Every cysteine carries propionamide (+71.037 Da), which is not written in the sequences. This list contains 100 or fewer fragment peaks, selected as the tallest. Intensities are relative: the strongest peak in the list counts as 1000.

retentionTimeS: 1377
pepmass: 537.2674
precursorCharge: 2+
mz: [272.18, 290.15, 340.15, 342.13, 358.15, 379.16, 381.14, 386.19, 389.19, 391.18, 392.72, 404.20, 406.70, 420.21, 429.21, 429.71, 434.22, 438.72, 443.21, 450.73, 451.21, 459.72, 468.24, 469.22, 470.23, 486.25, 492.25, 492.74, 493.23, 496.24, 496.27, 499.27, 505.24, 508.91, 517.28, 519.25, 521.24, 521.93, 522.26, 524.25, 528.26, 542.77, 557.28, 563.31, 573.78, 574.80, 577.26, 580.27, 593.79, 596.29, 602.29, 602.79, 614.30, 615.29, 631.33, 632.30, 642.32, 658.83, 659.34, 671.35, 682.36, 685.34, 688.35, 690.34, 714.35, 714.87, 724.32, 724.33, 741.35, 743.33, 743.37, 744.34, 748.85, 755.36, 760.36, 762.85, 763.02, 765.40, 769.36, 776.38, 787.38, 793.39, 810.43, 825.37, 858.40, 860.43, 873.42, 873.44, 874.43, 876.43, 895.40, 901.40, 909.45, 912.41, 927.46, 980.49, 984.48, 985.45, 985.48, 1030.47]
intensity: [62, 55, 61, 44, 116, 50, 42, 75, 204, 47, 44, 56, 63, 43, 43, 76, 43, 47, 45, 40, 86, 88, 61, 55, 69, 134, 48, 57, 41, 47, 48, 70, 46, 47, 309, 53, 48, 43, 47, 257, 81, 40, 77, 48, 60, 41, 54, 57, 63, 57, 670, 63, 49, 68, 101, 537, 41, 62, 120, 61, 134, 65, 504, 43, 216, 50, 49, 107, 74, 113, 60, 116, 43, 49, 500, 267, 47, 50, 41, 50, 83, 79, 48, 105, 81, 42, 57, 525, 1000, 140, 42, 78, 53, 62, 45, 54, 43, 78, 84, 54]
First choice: AQWGNKPVC
Estimated probability: 98%
Modifications: only the fixed ones; Chemical formula: C47H72N14O13S; Calculated monoisotopic mass: 1072.5124 Da; Error: +7.3 ppm; Share of listed intensity explained: 26%; Bonds covered: 5 of 8; From protein: Glutathione S-transferase Mu 3 (GSTM3, P21266); Position in protein: 217-225; Peptide ends: one end was not made by the enzyme; Residues the ladder does not order: A1-Q2, P7-C9
Labelled peaks: b3 at 386.19, y3 at 389.19, y7-NH3 2+ at 429.21, b4 at 443.21, int WGNK at 486.25, y8-NH3 2+ at 493.23, y4-H2O at 499.27, y4 at 517.28, p-H2O 2+ at 528.26, y5-NH3 at 614.30, y5 at 631.33, b6 at 685.34, y6 at 688.35, y7 at 874.43, y8-NH3 at 985.45

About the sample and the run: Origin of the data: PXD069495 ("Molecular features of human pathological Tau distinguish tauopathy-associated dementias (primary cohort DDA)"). The analysed material came from Homo sapiens. Sample conditions: material: cerebral cortex; clinical group: chronic traumatic encephalopathy; extract: sarkosyl-insoluble fraction. The sample was digested using trypsin. Source instrument: timsTOF Pro.